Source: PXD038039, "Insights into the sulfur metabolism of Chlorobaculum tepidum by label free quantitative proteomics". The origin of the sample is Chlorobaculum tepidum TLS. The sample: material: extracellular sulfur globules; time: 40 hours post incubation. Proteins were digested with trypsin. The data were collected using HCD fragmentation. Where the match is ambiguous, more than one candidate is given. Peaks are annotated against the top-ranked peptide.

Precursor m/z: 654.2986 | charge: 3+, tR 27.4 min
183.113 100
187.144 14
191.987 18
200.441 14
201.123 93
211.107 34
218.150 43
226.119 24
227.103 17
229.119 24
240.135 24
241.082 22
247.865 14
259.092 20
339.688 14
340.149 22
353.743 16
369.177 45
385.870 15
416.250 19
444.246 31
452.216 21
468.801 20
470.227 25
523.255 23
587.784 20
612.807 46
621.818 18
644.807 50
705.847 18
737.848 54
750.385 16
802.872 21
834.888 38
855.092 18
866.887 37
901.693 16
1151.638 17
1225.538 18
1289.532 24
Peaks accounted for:
218.150 y2
444.246 y4
587.784 y10(2+)
644.807 y11(2+)
737.848 y12(2+)
866.887 y14(2+)
229.119 b2
612.807 y11-CH4SO(2+)
705.847 y12-CH4SO(2+)
834.888 y14-CH4SO(2+)
211.107 b2-H2O
340.149 b3-H2O
201.123 a2
Interpretation: EVEEWNAM[Oxidation]RQNNPEAK - highly likely
Molecular formula: C81H125N25O30S
Calculated mass: 1959.8745 Da
Cleavages seen: 6 of 15
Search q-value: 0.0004
Observed mass: 1959.874 Da